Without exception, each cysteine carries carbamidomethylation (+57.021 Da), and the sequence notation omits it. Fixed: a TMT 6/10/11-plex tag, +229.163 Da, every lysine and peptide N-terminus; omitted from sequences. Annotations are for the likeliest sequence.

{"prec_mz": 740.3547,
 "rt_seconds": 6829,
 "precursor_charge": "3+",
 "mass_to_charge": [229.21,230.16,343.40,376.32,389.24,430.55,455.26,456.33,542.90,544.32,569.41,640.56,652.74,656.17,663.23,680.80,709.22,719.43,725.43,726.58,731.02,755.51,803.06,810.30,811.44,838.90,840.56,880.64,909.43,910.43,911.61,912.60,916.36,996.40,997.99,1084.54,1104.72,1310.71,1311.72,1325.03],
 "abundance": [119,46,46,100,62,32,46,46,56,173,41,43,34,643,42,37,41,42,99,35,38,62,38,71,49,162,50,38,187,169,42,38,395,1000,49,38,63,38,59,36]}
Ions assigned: 229.21 (y2) | 389.24 (y3) | 1084.54 (y9) | 542.90 (y9++) | 1310.71 (y11) | 656.17 (y11++) | 663.23 (b4) | 810.30 (b5) | 909.43 (b6) | 880.64 (b13++) | 916.36 (b14++) | 996.40 (b15++)
Candidate: GCSEFVPEPVQHYACPL 90%
PTMs: only the fixed ones
Intensity explained: 61%
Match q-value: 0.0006
Source protein: G domain-containing protein (PAPYR_382, A0ABQ8UYD6)
Neutral mass: 2218.042 Da

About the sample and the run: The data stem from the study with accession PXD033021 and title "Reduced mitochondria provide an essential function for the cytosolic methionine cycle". Taxonomy: Paratrimastix pyriformis. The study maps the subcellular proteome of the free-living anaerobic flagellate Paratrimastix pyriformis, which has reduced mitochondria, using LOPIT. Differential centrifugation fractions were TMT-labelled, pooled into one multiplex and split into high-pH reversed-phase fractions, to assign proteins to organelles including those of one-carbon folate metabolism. Digestion of the proteins employed trypsin. Precursors were fragmented using CID; instrument: Orbitrap Fusion. Fragments were measured at unit resolution, so match them within 0.5 m/z.